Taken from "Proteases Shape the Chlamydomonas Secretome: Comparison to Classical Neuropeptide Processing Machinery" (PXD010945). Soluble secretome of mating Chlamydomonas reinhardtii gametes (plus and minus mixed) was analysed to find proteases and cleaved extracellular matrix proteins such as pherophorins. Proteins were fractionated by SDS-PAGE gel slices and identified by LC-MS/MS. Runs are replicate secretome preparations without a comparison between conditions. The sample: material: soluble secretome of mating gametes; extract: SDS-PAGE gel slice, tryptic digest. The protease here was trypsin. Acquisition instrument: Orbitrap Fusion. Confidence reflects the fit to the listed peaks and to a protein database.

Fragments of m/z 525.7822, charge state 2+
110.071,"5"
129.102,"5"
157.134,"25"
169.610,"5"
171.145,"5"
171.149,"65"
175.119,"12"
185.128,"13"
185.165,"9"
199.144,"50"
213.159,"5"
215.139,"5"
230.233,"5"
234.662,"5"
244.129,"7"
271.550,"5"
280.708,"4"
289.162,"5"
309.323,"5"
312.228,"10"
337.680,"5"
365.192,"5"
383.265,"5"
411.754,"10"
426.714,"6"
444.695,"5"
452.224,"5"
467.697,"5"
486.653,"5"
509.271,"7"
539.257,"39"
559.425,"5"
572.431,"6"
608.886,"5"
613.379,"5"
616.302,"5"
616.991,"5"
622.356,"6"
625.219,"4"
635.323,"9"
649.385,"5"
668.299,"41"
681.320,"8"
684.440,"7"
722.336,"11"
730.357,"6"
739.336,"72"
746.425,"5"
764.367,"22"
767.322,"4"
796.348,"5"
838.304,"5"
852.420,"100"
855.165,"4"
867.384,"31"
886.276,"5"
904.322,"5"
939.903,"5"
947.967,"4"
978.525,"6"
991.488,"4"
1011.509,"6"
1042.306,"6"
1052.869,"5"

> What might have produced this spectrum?
VVIAESYGGR
Est. probability: 99%

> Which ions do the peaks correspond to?
int(IA-CO) (157.134), a2+ (171.149), y1+ (175.119), int(IA) (185.128), int(VI-CO) (185.165), b2+ (199.144), int(VI) (213.159), y3+ (289.162), b3+ (312.228), b4+ (383.265), y8++ (426.714), y4+ (452.224), y5+ (539.257), y6+ (668.299), y7+ (739.336), y8+ (852.420)

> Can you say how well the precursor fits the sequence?
Using the theoretical m/z of 525.7826, one obtains an error of -0.7 ppm.

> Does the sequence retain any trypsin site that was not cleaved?
Missed sites: 0.

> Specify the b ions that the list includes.
b2, b3 and b4.